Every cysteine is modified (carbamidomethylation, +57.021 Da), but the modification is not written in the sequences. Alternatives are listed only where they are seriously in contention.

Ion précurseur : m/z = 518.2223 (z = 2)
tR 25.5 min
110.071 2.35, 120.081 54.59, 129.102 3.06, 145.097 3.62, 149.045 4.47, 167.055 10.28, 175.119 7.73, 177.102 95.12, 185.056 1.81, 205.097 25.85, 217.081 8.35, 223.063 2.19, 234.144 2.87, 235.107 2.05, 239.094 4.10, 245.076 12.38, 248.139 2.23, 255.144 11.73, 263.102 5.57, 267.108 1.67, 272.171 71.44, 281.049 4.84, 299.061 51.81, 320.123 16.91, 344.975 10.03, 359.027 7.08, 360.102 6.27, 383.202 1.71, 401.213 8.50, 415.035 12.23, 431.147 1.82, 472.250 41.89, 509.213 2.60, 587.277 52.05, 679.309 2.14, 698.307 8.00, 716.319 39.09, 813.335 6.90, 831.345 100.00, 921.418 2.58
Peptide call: GFDEDAEPR
P(correct): 0.99
Formula: C43H62N12O18; Theoretical neutral mass: 1034.4305 Da; Share of listed intensity explained: 82%; Measured neutral mass: 1034.430 Da; Order not shown by the fragments: G1-F2
Fragment annotation:
110.071 2.35 "unassigned", 120.081 54.59 "Imm-F", 129.102 3.06 "unassigned", 145.097 3.62 "unassigned", 149.045 4.47 "unassigned", 167.055 10.28 "unassigned", 175.119 7.73 "y1", 177.102 95.12 "a2", 185.056 1.81 "unassigned", 205.097 25.85 "b2", 217.081 8.35 "DE-CO internal", 223.063 2.19 "unassigned", 234.144 2.87 "unassigned", 235.107 2.05 "FD-CO internal", 239.094 4.10 "unassigned", 245.076 12.38 "DE internal", 248.139 2.23 "unassigned", 255.144 11.73 "y2-NH3", 263.102 5.57 "FD internal", 267.108 1.67 "unassigned", 272.171 71.44 "y2", 281.049 4.84 "unassigned", 299.061 51.81 "unassigned", 320.123 16.91 "b3", 344.975 10.03 "unassigned", 359.027 7.08 "unassigned", 360.102 6.27 "DED internal", 383.202 1.71 "y3-H2O", 401.213 8.50 "y3", 415.035 12.23 "unassigned", 431.147 1.82 "unassigned", 472.250 41.89 "y4", 509.213 2.60 "precursor-H2O 2+", 587.277 52.05 "y5", 679.309 2.14 "unassigned", 698.307 8.00 "y6-H2O", 716.319 39.09 "y6", 813.335 6.90 "y7-H2O", 831.345 100.00 "y7", 921.418 2.58 "unassigned"

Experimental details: Organism of origin: Homo sapiens. The spectra were recorded with HCD fragmentation.